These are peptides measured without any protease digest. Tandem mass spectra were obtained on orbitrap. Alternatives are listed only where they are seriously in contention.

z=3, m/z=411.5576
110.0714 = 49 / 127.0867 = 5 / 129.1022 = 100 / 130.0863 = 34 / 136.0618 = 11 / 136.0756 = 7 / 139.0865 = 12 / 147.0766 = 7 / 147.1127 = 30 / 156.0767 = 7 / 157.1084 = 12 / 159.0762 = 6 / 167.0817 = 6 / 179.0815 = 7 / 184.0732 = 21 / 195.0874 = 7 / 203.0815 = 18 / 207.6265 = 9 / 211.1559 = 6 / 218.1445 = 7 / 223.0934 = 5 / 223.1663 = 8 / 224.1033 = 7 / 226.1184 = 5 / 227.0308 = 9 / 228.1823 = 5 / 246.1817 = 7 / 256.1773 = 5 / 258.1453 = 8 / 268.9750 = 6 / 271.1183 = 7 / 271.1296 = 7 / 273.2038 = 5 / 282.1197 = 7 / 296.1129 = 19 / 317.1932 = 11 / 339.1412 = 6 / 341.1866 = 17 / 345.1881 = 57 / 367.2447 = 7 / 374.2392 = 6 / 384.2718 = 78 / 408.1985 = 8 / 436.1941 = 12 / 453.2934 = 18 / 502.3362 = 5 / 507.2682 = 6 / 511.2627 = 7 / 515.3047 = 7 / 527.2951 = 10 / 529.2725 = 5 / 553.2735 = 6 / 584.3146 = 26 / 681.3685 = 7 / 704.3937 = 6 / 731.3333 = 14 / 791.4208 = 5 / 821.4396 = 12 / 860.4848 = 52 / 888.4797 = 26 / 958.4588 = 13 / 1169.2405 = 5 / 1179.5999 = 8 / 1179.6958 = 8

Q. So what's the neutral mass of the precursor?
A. 1231.651 Da, the result of (m/z minus 1.00728) times 3.

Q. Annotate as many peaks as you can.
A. 147.1127 -> y1, 374.2392 -> y3, 502.3362 -> y4, 704.3937 -> y6, 791.4208 -> y7, 888.4797 -> y8, 345.1881 -> b3, 529.2725 -> b5, 731.3333 -> b7, 129.1022 -> y1-H2O, 130.0863 -> y1-NH3, 258.1453 -> y2-NH3, 511.2627 -> b5-H2O, 317.1932 -> a3

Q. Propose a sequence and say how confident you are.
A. RTSPSSDKVQK
Estimated probability: 99%

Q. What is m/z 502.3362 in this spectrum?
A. m/z 502.3362 is identified as y4, representing the last 4 residues (KVQK), charge 1+.